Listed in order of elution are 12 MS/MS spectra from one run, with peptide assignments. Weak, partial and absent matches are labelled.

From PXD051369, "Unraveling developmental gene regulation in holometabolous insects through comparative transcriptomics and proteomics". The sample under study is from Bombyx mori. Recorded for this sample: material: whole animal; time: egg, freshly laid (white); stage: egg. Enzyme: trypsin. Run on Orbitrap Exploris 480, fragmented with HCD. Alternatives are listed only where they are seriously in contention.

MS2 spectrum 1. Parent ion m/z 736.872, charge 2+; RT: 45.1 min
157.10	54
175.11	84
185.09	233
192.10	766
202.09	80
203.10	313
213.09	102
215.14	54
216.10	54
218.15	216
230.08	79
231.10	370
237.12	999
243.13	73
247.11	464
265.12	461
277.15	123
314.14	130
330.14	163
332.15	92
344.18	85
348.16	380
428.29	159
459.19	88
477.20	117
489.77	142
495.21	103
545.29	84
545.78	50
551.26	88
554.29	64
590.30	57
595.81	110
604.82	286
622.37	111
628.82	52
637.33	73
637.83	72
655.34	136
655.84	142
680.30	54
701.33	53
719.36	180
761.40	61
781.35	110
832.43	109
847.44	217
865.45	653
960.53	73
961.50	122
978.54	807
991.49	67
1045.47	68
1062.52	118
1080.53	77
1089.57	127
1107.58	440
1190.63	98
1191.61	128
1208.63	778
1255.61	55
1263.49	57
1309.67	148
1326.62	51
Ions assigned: internal TT-28 175.11, internal TT-18 185.09, internal TT 203.10, internal TE-18 213.09, internal EL-28 215.14, y2 218.15, internal TE 231.10, a2 237.12, internal EL 243.13, b2-18 247.11, b2 265.12, internal TTE-18 314.14, internal TTE 332.15, internal TEL 344.18, b3-18 348.16, y4 428.29, b4-18 477.20, y8^2 489.77, b4 495.21, y9-18^2 545.29, y9-17^2 545.78, internal LENH(cam) 551.26, y9^2 554.29, y10-18^2 595.81, y10^2 604.82, y5 622.37, y11^2 655.34, y11^2 M+1 655.84, y7-18 847.44, y7 865.45, y8-18 960.53, y8-17 961.50, y8 978.54, y9-18 1089.57, y9 1107.58, y10-18 1190.63, y10-17 1191.61, y10 1208.63, y11 1309.67
Best candidate: YTTELENH(cam)PLAK (confidence 75%)

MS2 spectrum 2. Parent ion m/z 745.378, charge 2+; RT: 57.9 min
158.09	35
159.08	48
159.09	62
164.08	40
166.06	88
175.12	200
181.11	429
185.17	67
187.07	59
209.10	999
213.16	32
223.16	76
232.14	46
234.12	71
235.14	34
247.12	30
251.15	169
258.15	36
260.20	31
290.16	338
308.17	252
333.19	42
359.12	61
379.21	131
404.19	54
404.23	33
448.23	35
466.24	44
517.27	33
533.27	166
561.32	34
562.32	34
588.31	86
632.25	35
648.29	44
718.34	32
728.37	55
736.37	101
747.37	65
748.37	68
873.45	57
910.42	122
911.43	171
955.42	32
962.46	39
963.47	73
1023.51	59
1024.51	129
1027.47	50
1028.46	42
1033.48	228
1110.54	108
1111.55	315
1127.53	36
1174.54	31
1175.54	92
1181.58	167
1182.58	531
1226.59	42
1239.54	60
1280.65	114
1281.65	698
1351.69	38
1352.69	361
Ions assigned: y1-17 158.09, internal AS 159.08, y1 175.12, a2 181.11, b2 209.10, y2 232.14, internal VAS 258.15, b3-18 290.16, b3 308.17, y3 333.19, b4 379.21, y4 404.23, b5-18 448.23, b5 466.24, y5 533.27, b6-18 561.32, b6-18 M+1 562.32, y6 648.29, precursor-17^2 736.37, y7 747.37, y7 M+1 748.37, y8 910.42, y8 M+1 911.43, y9 1023.51, y9 M+1 1024.51, y10 1110.54, y10 M+1 1111.55, y11 1181.58, y11 M+1 1182.58, y12 1280.65, y12 M+1 1281.65, y13 1351.69, y13 M+1 1352.69
Best candidate: HAVASLYVDEATGR with an M+1 precursor (confidence 99%)
PTMs: none
Bonds covered: 13 of 13
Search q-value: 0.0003
Order taken from the database: none

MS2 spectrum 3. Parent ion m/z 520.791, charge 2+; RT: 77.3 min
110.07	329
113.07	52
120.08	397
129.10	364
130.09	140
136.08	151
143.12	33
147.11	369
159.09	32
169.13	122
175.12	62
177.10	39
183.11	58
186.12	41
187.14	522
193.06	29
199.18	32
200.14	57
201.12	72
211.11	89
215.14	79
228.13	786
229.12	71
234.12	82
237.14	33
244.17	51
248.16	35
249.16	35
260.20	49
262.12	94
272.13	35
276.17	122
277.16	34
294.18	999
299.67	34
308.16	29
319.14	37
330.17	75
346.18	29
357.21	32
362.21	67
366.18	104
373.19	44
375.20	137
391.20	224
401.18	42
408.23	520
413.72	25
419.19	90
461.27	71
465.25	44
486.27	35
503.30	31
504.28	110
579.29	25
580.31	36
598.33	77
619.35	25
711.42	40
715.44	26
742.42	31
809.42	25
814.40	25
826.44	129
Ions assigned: Imm-H 110.07, y1-18 129.10, y1-17 130.09, y1 147.11, a2 187.14, b2 215.14, y2 248.16, y5^2 299.67, b3 330.17, y3 362.21, internal DLH 366.18, y7^2 413.72, y4 461.27, internal DLHV 465.25, b5 580.31, y5 598.33, y6 711.42, y7-17 809.42, y7 826.44
Best candidate: TLDLHVNTK (confidence 99%)
PTMs: none
Bonds covered: 7 of 8
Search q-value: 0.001
Order taken from the database: T1-L2

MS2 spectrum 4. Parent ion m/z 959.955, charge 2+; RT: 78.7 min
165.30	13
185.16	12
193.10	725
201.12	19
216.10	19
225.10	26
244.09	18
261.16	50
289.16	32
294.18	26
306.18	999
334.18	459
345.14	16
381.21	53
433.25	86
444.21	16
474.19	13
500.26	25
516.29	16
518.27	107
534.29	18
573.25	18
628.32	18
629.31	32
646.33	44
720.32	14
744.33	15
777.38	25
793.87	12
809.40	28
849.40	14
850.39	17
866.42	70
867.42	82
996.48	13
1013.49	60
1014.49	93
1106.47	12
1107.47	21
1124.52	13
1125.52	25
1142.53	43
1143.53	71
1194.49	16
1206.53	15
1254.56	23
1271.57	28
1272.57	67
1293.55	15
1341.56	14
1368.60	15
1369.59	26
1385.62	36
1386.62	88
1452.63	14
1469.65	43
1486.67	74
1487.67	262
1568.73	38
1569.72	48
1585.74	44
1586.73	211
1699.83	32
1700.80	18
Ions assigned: a1 193.10, internal VT 201.12, internal TN 216.10, internal HS 225.10, internal NE 244.09, y2 294.18, a2 306.18, b2 334.18, internal TNE 345.14, y3 381.21, b3 433.25, internal VTNE 444.21, internal TNEE 474.19, y4-18 500.26, b4-18 516.29, y4 518.27, b4 534.29, y5-18 628.32, y5 646.33, b6 777.38, y6 809.40, y7-17 849.40, y7 866.42, y8 1013.49, y9-18 1124.52, y9 1142.53, y10 1271.57, y11-17 1368.60, y11 1385.62, y12 1486.67, y13 1585.74
Best candidate: (cam)-YLVTNEEFGYQHSFK (confidence 70%)

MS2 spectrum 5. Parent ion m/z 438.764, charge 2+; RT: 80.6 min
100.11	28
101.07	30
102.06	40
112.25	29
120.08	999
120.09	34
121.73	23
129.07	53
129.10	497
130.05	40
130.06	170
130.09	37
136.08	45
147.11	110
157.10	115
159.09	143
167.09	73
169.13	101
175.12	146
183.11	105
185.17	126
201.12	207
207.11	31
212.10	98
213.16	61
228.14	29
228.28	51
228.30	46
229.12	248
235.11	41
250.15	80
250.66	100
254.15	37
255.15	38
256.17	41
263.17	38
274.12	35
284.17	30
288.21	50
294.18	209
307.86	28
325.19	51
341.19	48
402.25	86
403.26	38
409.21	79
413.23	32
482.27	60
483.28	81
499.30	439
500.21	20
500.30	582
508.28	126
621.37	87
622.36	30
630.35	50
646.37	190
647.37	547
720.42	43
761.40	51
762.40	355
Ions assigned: Imm-F 120.08, a2 129.10, y1-17 130.09, y1 147.11, b2 157.10, b3 256.17, y2 294.18, y3 409.21, y4 508.28, y5 621.37, y6 720.42
Best candidate: GVVIVDFK (confidence 90%)
PTMs: none
Bonds covered: 6 of 7
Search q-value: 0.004
Order taken from the database: G1-V2

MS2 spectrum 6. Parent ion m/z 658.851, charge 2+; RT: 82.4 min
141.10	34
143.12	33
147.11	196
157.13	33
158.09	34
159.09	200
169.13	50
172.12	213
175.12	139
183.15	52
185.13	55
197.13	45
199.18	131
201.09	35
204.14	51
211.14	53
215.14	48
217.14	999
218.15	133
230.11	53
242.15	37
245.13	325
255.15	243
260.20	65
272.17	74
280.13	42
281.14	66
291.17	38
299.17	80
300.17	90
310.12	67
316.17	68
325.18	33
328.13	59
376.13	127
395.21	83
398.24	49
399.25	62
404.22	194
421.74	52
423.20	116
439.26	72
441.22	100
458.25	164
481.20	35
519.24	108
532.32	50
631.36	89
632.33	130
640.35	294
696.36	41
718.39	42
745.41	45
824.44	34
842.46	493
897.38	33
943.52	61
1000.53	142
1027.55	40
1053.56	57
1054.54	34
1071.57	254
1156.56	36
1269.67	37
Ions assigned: y1 147.11, internal LA-28 157.13, internal PL-28 183.15, internal LA 185.13, internal AE 201.09, internal PL 211.14, a2 217.14, internal AGT 230.11, internal LAG 242.15, b2 245.13, b3 316.17, y4 404.22, y8^2 421.74, internal PLLD 439.26, y5 519.24, y6 632.33, y7 745.41, y8 842.46, y9 943.52, y10 1000.53, y11-18 1053.56, y11-17 1054.54, y11 1071.57
Best candidate: MLAGTPLLDGAEK with an M+1 precursor (confidence 99%)
PTMs: none
Bonds covered: 9 of 12
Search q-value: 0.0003
Order taken from the database: M1-L2, G10-E12

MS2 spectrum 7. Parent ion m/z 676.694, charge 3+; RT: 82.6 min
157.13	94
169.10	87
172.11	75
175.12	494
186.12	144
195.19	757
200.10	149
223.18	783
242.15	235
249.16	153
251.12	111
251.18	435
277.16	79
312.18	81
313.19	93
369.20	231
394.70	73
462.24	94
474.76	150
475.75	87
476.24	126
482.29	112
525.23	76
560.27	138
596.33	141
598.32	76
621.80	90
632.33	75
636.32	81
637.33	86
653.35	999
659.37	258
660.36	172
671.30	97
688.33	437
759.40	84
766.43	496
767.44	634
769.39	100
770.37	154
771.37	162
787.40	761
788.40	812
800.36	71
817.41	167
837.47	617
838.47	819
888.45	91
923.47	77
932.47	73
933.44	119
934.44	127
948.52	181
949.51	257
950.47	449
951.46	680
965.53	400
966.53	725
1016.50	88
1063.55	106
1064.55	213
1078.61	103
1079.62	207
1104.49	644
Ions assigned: y1 175.12, internal AIG 242.15, y2 312.18, internal IQA 313.19, y3 369.20, internal AQVY 462.24, y4 482.29, b5 560.27, y5 596.33, y6-17 636.32, y6 653.35, b6-17 671.30, b6 688.33, a7 759.40, y7 766.43, b7-18 769.39, b7-17 770.37, b7 787.40, y8 837.47, b8-17 933.44, b8-17 M+1 934.44, y9 965.53, b9 1063.55, y10 1078.61
Best candidate: DSTK(cam)AQVYIQAIGNLGHR (confidence 60%); else (cam)-DSTKAQVYIQAIGNLGHR (confidence 5%); else D(cam)STKAQVYIQAIGNLGHR (confidence 5%)
Too few site-determining ions to place the modification firmly.

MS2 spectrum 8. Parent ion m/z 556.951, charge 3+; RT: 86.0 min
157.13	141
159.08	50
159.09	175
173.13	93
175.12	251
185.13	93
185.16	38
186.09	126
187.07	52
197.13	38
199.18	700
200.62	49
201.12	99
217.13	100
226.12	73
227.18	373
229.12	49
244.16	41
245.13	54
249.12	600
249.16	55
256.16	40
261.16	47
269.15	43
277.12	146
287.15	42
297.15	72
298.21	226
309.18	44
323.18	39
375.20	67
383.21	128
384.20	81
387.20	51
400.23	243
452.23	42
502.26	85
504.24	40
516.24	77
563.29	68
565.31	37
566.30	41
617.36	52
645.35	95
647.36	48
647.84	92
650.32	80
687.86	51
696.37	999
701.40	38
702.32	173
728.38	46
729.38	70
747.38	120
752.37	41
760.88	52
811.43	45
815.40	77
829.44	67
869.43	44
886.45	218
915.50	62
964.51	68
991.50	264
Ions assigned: y1 175.12, y3^2 200.62, internal PF-28 217.13, internal PQ 226.12, internal PF 245.13, a2 249.12, b2 277.12, y3-17 383.21, y3 400.23, b7-18^2 452.23, y4 563.29, internal PFRPF 645.35, y10^2 647.84, y5 650.32, y11-17^2 687.86, y11^2 696.37, y6-18 729.38, y6 747.38, y12-17^2 752.37, y12^2 760.88, y8 991.50
Best candidate: FEPFRPFPSYPQR with an M+1 precursor (confidence 99%)
PTMs: none
Bonds covered: 9 of 12
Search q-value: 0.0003
Order taken from the database: F4-R5, P6-F7, P11-Q12

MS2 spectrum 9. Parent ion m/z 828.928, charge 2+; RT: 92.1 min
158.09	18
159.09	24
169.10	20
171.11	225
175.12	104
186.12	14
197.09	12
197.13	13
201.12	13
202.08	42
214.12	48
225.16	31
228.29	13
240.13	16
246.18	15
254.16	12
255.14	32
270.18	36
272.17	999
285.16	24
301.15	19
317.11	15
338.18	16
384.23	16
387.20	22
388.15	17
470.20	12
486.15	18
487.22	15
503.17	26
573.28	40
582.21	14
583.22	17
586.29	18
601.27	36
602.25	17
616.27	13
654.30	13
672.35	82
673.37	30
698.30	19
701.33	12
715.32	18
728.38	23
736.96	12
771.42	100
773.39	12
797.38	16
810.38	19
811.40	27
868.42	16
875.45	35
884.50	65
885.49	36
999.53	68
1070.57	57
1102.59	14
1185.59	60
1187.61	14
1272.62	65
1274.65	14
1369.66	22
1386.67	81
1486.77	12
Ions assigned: y1-17 158.09, Imm-W 159.09, b2 171.11, y1 175.12, internal VN-28 186.12, internal NS 202.08, internal VN 214.12, y2-17 255.14, b3 270.18, y2 272.17, internal AVN 285.16, internal VNS 301.15, internal NSD 317.11, b4 384.23, y3 387.20, internal NSDA 388.15, y4 573.28, y5 672.35, y6 771.42, y7 884.50, y8 999.53, y9 1070.57, y10 1185.59, y11 1272.62, y12 1386.67
Best candidate: VAVNSDADIVVWDPR with an M+1 precursor (confidence 99%)
PTMs: none
Bonds covered: 13 of 14
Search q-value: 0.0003
Order taken from the database: V1-A2

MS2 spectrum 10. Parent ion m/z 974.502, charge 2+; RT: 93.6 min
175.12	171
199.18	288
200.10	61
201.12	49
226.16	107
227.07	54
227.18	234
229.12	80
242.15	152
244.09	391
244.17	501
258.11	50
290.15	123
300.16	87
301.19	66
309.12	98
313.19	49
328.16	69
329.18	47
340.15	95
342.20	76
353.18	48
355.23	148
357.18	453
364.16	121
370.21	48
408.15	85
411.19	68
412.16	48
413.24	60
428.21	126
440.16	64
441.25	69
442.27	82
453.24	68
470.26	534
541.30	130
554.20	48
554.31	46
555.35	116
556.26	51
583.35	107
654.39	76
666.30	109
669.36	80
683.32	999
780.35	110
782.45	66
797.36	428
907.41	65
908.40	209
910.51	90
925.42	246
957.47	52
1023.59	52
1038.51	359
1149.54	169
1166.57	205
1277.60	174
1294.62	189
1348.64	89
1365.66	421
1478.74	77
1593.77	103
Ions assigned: a2 199.18, internal AQ 200.10, internal DI-28 201.12, y2-18 226.16, b2 227.18, internal DI 229.12, internal LQ 242.15, internal QD 244.09, y2 244.17, internal DIA 300.16, internal NPN(-nh3) 309.12, internal IAQ 313.19, internal AQQ 328.16, b3 355.23, internal LQD 357.18, internal QQL 370.21, internal QDIA 428.21, internal PN(-nh3)NM 440.16, internal IAQQ 441.25, a4 442.27, b4-17 453.24, b4 470.26, a5 555.35, b5 583.35, b6 654.39, y6-17 666.30, y6 683.32, y7 797.36, y8-17 908.40, y8 925.42, b9 1023.59, y9 1038.51, y10-17 1149.54, y10 1166.57, y11-17 1277.60, y11 1294.62, y12-17 1348.64, y12 1365.66, y13 1478.74, y14 1593.77
Best candidate: ILQDIAQQLQNPN(-nh3)NMPK (confidence 35%); else ILQDIAQQLQNPNN(-nh3)MPK (confidence 35%)
Too few site-determining ions to place the modification firmly.

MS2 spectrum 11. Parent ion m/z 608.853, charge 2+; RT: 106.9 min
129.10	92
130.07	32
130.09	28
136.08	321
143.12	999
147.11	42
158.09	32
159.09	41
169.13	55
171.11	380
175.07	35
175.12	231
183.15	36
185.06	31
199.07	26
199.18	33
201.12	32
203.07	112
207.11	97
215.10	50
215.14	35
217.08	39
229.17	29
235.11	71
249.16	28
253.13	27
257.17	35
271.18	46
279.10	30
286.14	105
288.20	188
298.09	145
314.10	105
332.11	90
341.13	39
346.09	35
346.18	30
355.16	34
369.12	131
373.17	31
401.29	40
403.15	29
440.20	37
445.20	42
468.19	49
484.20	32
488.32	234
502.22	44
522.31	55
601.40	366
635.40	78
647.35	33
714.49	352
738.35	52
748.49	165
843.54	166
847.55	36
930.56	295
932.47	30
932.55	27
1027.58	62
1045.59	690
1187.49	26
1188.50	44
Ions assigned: a2 143.12, y1-17 158.09, b2 171.11, internal DS-28 175.07, y1 175.12, internal DS-18 185.06, internal SE-18 199.07, internal LS 201.12, internal DS 203.07, internal VD 215.10, internal SE 217.08, y2-17 271.18, b3 286.14, y2 288.20, internal DSE-18 314.10, internal DSE 332.11, b4-18 355.16, b4 373.17, y3 401.29, internal DSEI 445.20, b5-18 484.20, y4 488.32, b5 502.22, y5 601.40, y6 714.49, y7 843.54, y8 930.56, y9-18 1027.58, y9 1045.59
Best candidate: AVDSEILSILR with an M+1 precursor (confidence 99%)
PTMs: none
Bonds covered: 9 of 10
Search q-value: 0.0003
Order taken from the database: A1-V2

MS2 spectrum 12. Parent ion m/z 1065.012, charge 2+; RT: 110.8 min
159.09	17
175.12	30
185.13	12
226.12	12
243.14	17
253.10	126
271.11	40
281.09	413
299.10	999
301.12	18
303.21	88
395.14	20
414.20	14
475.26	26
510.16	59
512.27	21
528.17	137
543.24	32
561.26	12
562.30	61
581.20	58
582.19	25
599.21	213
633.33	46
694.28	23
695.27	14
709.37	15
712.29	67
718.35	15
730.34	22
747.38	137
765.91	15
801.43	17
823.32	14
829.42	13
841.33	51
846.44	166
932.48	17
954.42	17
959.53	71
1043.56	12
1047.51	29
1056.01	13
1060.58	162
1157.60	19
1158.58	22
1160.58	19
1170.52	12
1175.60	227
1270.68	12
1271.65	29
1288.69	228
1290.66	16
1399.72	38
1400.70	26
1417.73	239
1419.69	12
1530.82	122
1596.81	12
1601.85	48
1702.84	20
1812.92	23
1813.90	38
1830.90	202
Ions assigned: internal AL 185.13, internal LE 243.14, a2 271.11, b2-18 281.09, b2 299.10, internal NDA 301.12, y2 303.21, b3-18 395.14, internal NDAL 414.20, y4 475.26, b4-18 510.16, b4 528.17, y5 562.30, b5-18 581.20, b5 599.21, y6 633.33, b6-18 694.28, b6-17 695.27, y13^2 709.37, b6 712.29, y7-17 730.34, y7 747.38, y14^2 765.91, y15^2 801.43, b7-18 823.32, y8-17 829.42, b7 841.33, y8 846.44, b8 954.42, y9 959.53, y10-17 1043.56, precursor-18^2 1056.01, y10 1060.58, y11-18 1157.60, y11-17 1158.58, y11 1175.60, y12-18 1270.68, y12-17 1271.65, y12 1288.69, y13-18 1399.72, y13-17 1400.70, y13 1417.73, y14 1530.82, y15 1601.85, y17-18 1812.92, y17-17 1813.90
Best candidate: EFNDALELDTIVNASGDRK and a sodium ion in place of a proton (+21.982 Da), position not fixed by the fragments (confidence 90%)